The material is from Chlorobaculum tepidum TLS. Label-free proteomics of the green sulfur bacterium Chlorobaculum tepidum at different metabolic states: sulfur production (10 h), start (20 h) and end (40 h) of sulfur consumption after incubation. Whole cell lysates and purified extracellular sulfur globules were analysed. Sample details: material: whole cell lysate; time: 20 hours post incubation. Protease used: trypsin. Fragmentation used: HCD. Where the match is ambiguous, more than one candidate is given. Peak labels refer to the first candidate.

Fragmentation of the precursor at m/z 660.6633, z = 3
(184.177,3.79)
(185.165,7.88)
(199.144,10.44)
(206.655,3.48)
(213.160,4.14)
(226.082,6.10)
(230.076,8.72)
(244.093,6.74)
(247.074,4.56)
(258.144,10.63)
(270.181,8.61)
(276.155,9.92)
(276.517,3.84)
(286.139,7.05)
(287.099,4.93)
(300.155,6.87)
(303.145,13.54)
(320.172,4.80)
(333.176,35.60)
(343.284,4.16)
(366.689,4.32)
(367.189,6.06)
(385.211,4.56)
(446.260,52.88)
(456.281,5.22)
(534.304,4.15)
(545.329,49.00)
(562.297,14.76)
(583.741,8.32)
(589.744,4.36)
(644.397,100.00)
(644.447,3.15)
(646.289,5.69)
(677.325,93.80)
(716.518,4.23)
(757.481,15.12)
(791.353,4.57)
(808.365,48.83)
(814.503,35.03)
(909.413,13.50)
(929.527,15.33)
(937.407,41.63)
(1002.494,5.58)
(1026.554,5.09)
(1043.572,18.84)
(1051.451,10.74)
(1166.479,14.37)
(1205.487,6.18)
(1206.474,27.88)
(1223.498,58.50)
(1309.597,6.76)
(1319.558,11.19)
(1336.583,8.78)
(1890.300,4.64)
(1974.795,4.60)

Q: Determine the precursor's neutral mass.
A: It comes to 1978.968 Da, via (m/z − 1.00728) × 3.

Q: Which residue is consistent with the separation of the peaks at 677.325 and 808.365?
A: A difference of 131.040 is observed; it matches methionine (M), residue mass 131.040.

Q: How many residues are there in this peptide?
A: Number of residues: 17.

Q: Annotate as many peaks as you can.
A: y6 644.397, b5 677.325, b10 1223.498, y4 446.260, y5 545.329, b6 808.365, b7 937.407, y3 333.176, y8 814.503, b10-NH3 1206.474, y10 1043.572, y9 929.527, y7 757.481, b4 562.297, b9 1166.479, b2-NH3 303.145, a7 909.413, b11-NH3 1319.558, b8 1051.451, y2-H2O 258.144, internal VV 199.144, y2 276.155, b11 1336.583, internal ND 230.076, internal GIV 270.181, b9(2+) 583.741, internal IV-CO 185.165, internal DGI 286.139, internal LGE 300.155, internal EN 244.093, b10-H2O 1205.487, internal EN-H2O 226.082, y10-NH3 1026.554, internal NDG 287.099, b2 320.172, internal DM 247.074, a4 534.304, internal IV 213.160

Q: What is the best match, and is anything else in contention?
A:
  YRLEDMENDGIVVLGEK - 0.99

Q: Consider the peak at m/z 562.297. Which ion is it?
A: The annotation at m/z 562.297 is b4, which stands for the first 4 residues (YRLE), charge 1+.

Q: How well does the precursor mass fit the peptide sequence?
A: By calculation the m/z is 660.6629, which means an error of +0.5 ppm.

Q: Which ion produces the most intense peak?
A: That peak, m/z 644.397, is y6: the last 6 residues (VVLGEK), charge 1+.